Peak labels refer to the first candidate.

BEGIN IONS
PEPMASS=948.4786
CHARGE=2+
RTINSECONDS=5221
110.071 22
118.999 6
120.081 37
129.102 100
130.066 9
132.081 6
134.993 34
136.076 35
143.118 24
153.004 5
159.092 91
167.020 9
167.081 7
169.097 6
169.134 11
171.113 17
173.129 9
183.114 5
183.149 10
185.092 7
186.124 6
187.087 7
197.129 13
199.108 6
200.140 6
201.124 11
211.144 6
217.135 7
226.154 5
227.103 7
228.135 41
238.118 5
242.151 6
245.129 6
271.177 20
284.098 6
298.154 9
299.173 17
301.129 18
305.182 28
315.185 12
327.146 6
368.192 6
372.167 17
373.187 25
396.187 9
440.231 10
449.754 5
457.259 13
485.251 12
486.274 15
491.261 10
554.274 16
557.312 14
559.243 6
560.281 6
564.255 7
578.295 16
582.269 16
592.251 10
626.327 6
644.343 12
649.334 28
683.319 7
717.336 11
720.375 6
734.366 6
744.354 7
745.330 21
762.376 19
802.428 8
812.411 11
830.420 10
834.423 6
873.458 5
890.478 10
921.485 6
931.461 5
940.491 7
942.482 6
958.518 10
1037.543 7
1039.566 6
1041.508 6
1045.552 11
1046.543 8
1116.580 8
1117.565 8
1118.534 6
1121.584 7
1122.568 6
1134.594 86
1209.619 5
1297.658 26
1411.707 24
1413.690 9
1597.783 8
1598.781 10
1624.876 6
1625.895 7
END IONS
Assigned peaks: 305.182 [y3] | 491.261 [y4] | 578.295 [y5] | 649.334 [y6] | 890.478 [y8] | 1037.543 [y9] | 1134.594 [y10] | 1297.658 [y11] | 1411.707 [y12] | 1597.783 [y13] | 171.113 [b2] | 228.135 [b3] | 299.173 [b4] | 485.251 [b5] | 560.281 [y5-H2O] | 1116.580 [y10-H2O] | 1117.565 [y10-NH3] | 582.269 [b6-NH3] | 744.354 [b7-H2O] | 745.330 [b7-NH3] | 143.118 [a2] | 200.140 [a3] | 271.177 [a4] | 457.259 [a5] | 217.135 [PF-CO internal] | 242.151 [QI internal] | 245.129 [PF internal] | 301.129 [WN internal] | 315.185 [WK internal] | 372.167 [AWN internal] | 373.187 [PFQ internal] | 486.274 [PFQI internal] | 557.312 [PFQIA internal] | 644.343 [PFQIAS internal] | 120.081 [immonium F] | 136.076 [immonium Y] | 159.092 [immonium W] | 1598.781 [y13+i]
Peptide call: GIGAWNYPFQIASWKSA [very strong, 99%]
Chemical formula: C91H126N22O23
Theoretical neutral mass: 1894.9366 Da
Error: +3.2 ppm
Intensity explained: 56%
Backbone bonds with an ion: 12 of 16
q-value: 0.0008
From protein: 4-trimethylaminobutyraldehyde dehydrogenase (ALDH9A1, P49189)
Species: Homo sapiens
Order not shown by the fragments: G1-I2, Q10-I11, K15-A17

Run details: Species listed for the study: Escherichia coli and Homo sapiens. Which protease was used? None; the peptides were measured undigested. MS2 spectra: HCD, acquired on Orbitrap Exploris 480.